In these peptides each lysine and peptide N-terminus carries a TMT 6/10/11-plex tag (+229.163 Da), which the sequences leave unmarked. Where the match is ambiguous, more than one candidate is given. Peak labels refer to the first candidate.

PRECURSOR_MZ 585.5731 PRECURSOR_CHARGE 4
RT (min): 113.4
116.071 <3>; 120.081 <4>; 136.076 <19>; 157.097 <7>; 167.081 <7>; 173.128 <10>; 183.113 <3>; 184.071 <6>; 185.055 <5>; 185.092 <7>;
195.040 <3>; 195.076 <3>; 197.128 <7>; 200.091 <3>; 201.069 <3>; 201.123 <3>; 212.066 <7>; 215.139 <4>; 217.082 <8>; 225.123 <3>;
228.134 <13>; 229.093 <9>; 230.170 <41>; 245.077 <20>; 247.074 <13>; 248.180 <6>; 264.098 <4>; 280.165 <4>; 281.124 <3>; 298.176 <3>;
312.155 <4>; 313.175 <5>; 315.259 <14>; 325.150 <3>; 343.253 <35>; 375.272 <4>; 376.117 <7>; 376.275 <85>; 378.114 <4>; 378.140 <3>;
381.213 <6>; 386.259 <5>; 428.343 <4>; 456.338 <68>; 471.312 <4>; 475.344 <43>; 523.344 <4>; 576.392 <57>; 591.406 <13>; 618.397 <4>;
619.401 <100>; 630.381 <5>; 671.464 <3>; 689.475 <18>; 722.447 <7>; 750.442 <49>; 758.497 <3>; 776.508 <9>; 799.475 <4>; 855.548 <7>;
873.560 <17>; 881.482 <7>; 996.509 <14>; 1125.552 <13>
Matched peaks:
376.275: y1 +K
475.344: y2 +V
576.392: y3 +T
689.475: y4 +L
776.508: y5 +S
873.560: y6 +P
343.253: b1 +I
456.338: b2 +L
619.401: b3 +Y
750.442: b4 +M
881.482: b5 +M
996.509: b6 +D
1125.552: b7 +E
671.464: y4-H2O
758.497: y5-H2O
855.548: y6-H2O
315.259: a1
428.343: a2
591.406: a3
722.447: a4
157.097: int(PS-CO)
167.081: int(PS-H2O)
173.128: int(SL-CO)
183.113: int(SL-H2O)
185.092: int(PS)
197.128: int(LT-H2O)
201.123: int(SL)
215.139: int(LT)
217.082: int(DE-CO)
228.134: int(IN)
229.093: int(NN)
245.077: int(DE)
247.074: int(MD)
280.165: int(PSL-H2O)
298.176: int(PSL)
376.117: int(MDE)
378.114: int(MMD)
136.076: imm. Y
230.170: cleaved tag
Proposed peptides:
1. ILYMMDEINNPSLTVK (0.99)
Modified residues: only the fixed ones
Chemical formula: C99[13C]8H177N21[15N]2O30S2
Theoretical neutral mass: 2338.2682 Da
Error: -2.1 ppm
Intensity explained: 88%
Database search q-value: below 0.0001
Residues whose order the peaks leave open: I8-N10

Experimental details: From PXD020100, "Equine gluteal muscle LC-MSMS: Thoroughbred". Species: Equus caballus. Sample details: strain: Thoroughbred; material: gluteus medius muscle; mixed groups: 5 RER-susceptible and 5 control horses in one TMT11 multiplex. Digestion enzyme: trypsin. The instrument in this experiment was Q Exactive HF.